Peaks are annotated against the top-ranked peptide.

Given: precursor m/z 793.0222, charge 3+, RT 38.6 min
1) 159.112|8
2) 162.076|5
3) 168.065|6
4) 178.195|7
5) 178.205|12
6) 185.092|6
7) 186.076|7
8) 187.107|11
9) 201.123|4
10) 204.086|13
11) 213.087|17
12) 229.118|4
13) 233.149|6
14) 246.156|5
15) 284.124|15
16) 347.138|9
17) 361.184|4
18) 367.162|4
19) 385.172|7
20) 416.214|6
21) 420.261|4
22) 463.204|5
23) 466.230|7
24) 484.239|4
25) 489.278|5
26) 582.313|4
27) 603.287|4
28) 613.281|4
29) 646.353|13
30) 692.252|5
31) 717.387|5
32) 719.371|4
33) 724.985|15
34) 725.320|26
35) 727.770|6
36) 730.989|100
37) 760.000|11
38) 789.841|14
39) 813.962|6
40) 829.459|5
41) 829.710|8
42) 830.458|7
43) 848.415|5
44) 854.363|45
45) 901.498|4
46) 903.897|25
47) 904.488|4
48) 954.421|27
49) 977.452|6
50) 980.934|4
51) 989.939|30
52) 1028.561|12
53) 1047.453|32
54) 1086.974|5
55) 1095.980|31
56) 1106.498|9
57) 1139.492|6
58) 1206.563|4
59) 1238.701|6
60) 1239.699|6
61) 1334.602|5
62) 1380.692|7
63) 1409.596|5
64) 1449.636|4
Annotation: 246.156 [y2 +RA], 361.184 [y3 +D], 489.278 [y4 +K], 719.371 [y6 +TE], 848.415 [y7 +E], 977.452 [y8 +E], 1106.498 [y9 +E], 603.287 [y10²⁺ +V], 1334.602 [y11 +E], 1449.636 [y12 +D], 725.320 [y12²⁺], 789.841 [y13²⁺ +E], 854.363 [y14²⁺ +E], 903.897 [y15²⁺ +V], 954.421 [y16²⁺ +T], 989.939 [y17²⁺ +A], 1047.453 [y18²⁺ +D], 1095.980 [y19²⁺ +P], 730.989 [y19³⁺], 1139.492 [y20²⁺ +S], 760.000 [y20³⁺], 187.107 [b2 +VS], 980.934 [y17-H2O²⁺], 1086.974 [y19-H2O²⁺], 159.112 [a2], 185.092 [int(SP)], 201.123 [int(TV)], 213.087 [int(PD)], 229.118 [int(VE)], 284.124 [int(PDA)], 385.172 [int(PDAT)], 484.239 [int(PDATV)], 613.281 [int(PDATVE)]
Possible peptides:
1. VSPDATVEEDEVEEETEKDRA, probability 0.99
Mods: none
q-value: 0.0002
Precursor neutral mass: 2376.045 Da
Order not shown by the fragments: T16-E17, R20-A21

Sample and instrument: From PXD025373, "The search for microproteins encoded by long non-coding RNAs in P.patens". The biological source of the sample is Physcomitrium patens. Digestion enzyme: none used. The mass spectrometer used was Q Exactive HF, with HCD as the fragmentation method.